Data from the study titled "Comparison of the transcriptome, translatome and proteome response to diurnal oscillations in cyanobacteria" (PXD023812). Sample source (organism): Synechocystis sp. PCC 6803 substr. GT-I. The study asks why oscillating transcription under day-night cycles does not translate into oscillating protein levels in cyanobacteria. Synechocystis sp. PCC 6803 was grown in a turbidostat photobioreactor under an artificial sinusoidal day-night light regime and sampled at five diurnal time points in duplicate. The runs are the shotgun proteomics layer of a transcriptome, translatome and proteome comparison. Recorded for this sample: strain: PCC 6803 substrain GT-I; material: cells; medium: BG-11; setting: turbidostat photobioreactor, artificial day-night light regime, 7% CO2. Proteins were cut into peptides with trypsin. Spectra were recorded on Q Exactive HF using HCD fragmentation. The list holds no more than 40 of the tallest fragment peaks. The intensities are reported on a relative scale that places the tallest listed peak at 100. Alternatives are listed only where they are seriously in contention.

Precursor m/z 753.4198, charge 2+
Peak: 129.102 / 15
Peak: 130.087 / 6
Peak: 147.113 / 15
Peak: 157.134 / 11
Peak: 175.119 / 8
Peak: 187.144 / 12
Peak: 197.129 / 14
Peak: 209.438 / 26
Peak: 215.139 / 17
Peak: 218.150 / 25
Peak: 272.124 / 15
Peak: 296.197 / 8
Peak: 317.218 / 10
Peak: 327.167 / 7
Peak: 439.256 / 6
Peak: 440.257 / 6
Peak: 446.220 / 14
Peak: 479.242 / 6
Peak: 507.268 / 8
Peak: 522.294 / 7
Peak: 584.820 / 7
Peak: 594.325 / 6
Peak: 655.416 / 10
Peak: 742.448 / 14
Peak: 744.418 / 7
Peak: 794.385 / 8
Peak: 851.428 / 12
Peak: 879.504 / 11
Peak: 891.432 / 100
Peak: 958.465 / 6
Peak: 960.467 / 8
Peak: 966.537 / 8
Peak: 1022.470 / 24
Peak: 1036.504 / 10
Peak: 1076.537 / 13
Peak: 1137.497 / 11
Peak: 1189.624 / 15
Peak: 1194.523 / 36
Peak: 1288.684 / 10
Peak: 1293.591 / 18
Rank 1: (pyro)-QLLTTSHSPQLVAK [very high, 99%]
Molecular formula: C67H112N18O21
Theoretical neutral mass: 1504.8249 Da
Mass error: +0.1 ppm
Matched intensity: 37%
Bonds covered: 10 of 13
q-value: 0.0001
Protein: Slr0723 protein (slr0723, P72668)
Protein positions: 57-70
Organism: Synechocystis sp.
Annotated peaks: 147.113 (y1); 218.150 (y2); 317.218 (y3); 655.416 (y6); 742.448 (y7); 879.504 (y8); 440.257 (y8(2+)); 966.537 (y9); 584.820 (y11(2+)); 439.256 (b4); 851.428 (b8); 1076.537 (b10); 1189.624 (b11); 1288.684 (b12); 129.102 (y1-H2O); 130.087 (y1-NH3); 522.294 (b5-H2O); 197.129 (a2); 744.418 (p-H2O(2+))